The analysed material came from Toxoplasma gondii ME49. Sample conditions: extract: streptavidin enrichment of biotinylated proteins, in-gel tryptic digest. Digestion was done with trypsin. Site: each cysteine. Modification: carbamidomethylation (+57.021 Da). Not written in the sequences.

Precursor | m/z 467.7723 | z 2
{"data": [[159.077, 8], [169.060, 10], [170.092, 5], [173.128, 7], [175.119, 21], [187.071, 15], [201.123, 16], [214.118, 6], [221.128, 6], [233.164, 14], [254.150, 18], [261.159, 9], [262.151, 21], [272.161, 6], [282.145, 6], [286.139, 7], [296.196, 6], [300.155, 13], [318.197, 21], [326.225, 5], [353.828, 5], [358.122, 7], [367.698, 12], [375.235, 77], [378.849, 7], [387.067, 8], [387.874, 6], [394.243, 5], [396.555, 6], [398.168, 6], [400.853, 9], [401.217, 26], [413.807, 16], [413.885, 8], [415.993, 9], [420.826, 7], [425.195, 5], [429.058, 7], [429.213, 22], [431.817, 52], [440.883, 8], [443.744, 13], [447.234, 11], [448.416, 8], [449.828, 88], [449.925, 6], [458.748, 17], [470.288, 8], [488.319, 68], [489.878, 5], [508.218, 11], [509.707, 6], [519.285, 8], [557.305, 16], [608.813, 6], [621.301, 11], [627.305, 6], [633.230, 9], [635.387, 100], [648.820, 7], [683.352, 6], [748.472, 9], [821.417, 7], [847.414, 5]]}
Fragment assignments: {"175.119": "y(1)+ +R", "262.151": "y(2)+ +S", "375.235": "y(3)+ +L", "488.319": "y(4)+ +L", "635.387": "y(5)+ +F", "318.197": "y(5)++", "748.472": "y(6)+ +I", "187.071": "b(2)+ +EG", "300.155": "b(3)+ +I", "394.243": "y(7)-H2O++", "169.060": "b(2)-H2O+", "282.145": "b(3)-H2O+", "429.213": "b(4)-H2O+", "159.077": "a(2)+", "272.161": "a(3)+", "173.128": "int(LS-CO)", "201.123": "int(LS)", "233.164": "int(IF-CO)", "261.159": "int(IF)"}
Assignment: EGIFLLSR
Certainty: secure, 99%
Also possible: none
Theoretical neutral mass: 933.5284 Da; Intensity explained: 47%; Bond coverage: 6 of 7; Protein: FACT complex subunit (FACT140, A0A125YHC4); Location: 162-169; Measured neutral mass: 933.530 Da